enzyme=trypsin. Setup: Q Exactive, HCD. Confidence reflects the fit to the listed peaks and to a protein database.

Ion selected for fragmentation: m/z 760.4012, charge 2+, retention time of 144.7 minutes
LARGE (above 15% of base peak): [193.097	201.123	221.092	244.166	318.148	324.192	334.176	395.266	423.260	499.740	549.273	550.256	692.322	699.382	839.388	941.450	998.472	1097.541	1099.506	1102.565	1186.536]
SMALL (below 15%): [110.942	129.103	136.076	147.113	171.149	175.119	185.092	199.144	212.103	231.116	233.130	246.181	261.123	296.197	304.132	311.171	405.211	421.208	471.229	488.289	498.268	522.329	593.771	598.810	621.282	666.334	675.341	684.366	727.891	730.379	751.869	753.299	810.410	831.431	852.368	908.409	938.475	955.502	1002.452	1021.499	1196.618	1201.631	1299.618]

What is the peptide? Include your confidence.
[Gln->pyro-Glu]-QLVVVGPC[Carbamidomethyl]SVHDVK [confident]

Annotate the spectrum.
129.103 (y(1)-H2O), 147.113 (y(1)), 171.149 (VV-CO internal), 199.144 (VV internal), 246.181 (y(2)), 296.197 (a(3)), 324.192 (b(3)), 395.266 (a(4)), 423.260 (b(4)), 471.229 (y(8)^2), 498.268 (y(4)), 499.740 (y(9)^2), 522.329 (b(5)), 549.273 (y(10)^2), 598.810 (y(11)^2), 684.366 (y(6)), 941.450 (y(8)), 998.472 (y(9)), 1097.541 (y(10)), 1196.618 (y(11))
Further peaks fit a co-eluting peptide: GYISPYFATDTER (2+, m/z 760.36): 175.119 (y(1)), 221.092 (b(2)), 334.176 (b(3)), 405.211 (y(3)), 421.208 (b(4)), 621.282 (y(5)), 692.322 (y(6)), 839.388 (y(7)), 1002.452 (y(8)), 1099.506 (y(9)), 1186.536 (y(10)), 1299.618 (y(11))